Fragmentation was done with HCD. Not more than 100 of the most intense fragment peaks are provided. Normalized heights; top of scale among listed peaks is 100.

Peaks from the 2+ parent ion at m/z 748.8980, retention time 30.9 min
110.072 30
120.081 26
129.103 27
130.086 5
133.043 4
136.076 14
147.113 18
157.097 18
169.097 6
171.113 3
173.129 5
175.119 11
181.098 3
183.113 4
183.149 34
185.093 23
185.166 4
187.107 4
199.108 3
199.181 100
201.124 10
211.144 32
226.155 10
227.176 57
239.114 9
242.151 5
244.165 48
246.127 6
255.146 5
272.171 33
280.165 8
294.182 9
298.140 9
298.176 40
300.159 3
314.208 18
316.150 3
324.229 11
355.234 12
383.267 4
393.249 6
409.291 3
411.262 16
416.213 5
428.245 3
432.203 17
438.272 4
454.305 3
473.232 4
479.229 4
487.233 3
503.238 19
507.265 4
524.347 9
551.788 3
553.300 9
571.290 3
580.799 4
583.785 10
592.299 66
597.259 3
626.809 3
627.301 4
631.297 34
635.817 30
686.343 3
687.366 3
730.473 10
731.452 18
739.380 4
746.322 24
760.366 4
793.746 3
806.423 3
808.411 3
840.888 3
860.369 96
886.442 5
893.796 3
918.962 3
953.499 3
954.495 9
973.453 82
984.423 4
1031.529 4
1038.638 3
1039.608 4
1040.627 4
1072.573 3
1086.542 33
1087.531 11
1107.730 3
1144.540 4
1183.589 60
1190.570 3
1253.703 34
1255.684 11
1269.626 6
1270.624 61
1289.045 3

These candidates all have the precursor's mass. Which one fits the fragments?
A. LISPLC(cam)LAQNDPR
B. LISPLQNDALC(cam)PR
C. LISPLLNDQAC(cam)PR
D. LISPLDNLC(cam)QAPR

Answer: C
Match counts for b and y ions: 13 for A, 14 for B, 18 for C and 14 for D.

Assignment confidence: confident
Marked peaks: 133.043 -> imm. C(cam), 157.097 -> internal-SP-CO, 173.129 -> internal-IS-CO, 175.119 -> y1, 183.113 -> internal-IS-H2O, 183.149 -> internal-PL-CO, 185.093 -> internal-SP, 199.181 -> a2, 201.124 -> internal-IS, 211.144 -> internal-PL, 227.176 -> b2, 255.146 -> y2-NH3, 272.171 -> y2, 280.165 -> internal-ISP-H2O, 298.176 -> internal-ISP, 314.208 -> b3, 324.229 -> internal-PLL, 383.267 -> a4, 393.249 -> b4-H2O, 411.262 -> b4, 432.203 -> y3, 438.272 -> internal-PLLN, 487.233 -> y8²⁺, 503.238 -> y4, 524.347 -> b5, 553.300 -> internal-PLLND, 583.785 -> y10-NH3²⁺, 592.299 -> y10²⁺, 626.809 -> y11-H2O²⁺, 627.301 -> y11-NH3²⁺, 631.297 -> y5, 635.817 -> y11²⁺, 746.322 -> y6, 860.369 -> y7, 973.453 -> y8, 1086.542 -> y9, 1183.589 -> y10, 1270.624 -> y11